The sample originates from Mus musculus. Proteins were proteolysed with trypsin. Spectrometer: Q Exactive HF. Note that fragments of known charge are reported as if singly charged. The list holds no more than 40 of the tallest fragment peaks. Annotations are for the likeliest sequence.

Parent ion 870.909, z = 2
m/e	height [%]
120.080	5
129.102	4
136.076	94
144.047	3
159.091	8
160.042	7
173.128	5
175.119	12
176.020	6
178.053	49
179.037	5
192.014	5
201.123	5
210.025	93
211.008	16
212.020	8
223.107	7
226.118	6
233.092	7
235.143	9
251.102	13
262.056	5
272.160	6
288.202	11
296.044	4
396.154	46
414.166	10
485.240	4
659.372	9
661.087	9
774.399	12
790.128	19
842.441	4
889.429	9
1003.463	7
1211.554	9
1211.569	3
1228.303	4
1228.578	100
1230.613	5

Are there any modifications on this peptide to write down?
No, none to report.

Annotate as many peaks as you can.
175.12 [y1 +R]; 288.20 [y2 +L]; 659.37 [y5 +ELE]; 774.40 [y6 +D]; 889.43 [y7 +D]; 1003.46 [y8 +N]; 1228.58 [y10 +PQ]; 251.10 [b2 +YS]; 414.17 [b3 +Y]; 1211.55 [y10-17]; 233.09 [b2-18]; 396.15 [b3-18]; 223.11 [a2]; 226.12 [PQ internal]; 136.08 [immonium Y]

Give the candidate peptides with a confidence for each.
YSYVPQNDDELELR
Reliability: confident, 99%
Also possible: n/a

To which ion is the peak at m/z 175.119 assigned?
The peak at m/z 175.119 comes from y1, that is, the last residue (R), charge 1+.

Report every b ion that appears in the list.
b2 and b3.

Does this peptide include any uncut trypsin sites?
Zero.

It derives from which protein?
Sorbin and SH3 domain-containing protein 1 (Sorbs1, Q62417), residues 1238 to 1251.